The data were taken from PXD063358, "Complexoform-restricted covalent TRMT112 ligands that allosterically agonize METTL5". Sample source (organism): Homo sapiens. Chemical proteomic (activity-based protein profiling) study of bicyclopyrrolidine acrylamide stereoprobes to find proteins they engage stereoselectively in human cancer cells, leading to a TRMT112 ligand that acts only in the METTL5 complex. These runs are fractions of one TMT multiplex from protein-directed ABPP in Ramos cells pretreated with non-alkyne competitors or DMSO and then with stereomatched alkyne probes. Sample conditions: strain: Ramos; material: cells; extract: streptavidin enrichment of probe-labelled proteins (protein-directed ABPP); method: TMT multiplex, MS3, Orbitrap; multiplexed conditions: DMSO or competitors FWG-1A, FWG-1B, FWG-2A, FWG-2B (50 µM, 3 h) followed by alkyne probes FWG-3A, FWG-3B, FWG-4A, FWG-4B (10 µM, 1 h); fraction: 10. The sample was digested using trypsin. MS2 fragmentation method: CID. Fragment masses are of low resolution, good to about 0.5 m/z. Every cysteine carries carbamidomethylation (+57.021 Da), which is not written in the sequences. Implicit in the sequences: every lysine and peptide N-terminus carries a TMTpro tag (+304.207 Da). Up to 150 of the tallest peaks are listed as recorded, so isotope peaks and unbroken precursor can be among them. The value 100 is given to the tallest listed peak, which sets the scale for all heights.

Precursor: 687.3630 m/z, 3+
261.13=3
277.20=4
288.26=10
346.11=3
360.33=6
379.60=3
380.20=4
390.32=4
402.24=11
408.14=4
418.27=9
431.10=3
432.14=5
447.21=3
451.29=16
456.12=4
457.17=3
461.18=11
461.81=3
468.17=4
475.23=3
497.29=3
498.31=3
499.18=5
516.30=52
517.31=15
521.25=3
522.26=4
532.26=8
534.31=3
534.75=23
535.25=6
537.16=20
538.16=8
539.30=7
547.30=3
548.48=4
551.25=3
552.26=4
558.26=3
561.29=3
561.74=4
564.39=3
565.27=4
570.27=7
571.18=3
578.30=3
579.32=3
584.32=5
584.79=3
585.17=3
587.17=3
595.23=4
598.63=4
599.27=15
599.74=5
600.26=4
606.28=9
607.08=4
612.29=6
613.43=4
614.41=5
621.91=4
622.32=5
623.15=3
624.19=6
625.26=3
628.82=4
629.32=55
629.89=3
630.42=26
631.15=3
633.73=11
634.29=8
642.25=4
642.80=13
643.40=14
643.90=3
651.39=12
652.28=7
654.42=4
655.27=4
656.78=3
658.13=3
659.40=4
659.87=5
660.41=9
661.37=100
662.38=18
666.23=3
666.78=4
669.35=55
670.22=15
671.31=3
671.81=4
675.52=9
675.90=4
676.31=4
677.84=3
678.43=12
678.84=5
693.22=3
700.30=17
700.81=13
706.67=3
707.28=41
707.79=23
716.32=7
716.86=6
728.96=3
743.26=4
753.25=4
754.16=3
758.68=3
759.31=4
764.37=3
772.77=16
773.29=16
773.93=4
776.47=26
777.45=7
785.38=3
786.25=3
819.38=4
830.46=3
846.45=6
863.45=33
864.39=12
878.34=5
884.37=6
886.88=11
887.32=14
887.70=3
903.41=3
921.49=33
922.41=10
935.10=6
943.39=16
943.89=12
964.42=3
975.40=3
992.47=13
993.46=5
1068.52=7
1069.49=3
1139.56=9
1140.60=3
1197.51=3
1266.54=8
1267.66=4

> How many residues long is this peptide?
A total of 14 residues.

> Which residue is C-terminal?
The residue is arginine (R).

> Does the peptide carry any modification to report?
None to report.

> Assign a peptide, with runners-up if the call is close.
NLEPYFESFINNLR
How sure: secure, 99%

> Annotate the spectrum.
y2 (288.26) | y3 (402.24) | y4 (516.30) | y5 (629.32) | y6 (776.47) | y7 (863.45) | y8 (992.47) | y9 (1139.56) | y11++ (700.30) | b2 (532.26) | b3 (661.37) | b5 (921.49) | b6 (1068.52) | b6++ (534.75) | b7 (1197.51) | b7++ (599.27) | b10++ (773.29) | b12++ (887.32) | b13++ (943.39) | b9-H2O++ (707.28) | b8++ or y10-H2O++ (642.80) | y4 isotope (517.31) | b3 isotope (662.38) | y6 isotope (777.45) | y7 isotope (864.39) | b5 isotope (922.41) | y8 isotope (993.46) | b6 isotope (1069.49) | y9 isotope (1140.60)

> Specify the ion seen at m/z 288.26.
The signal at m/z 288.26 is annotated y2: the last 2 residues (LR), charge 1+.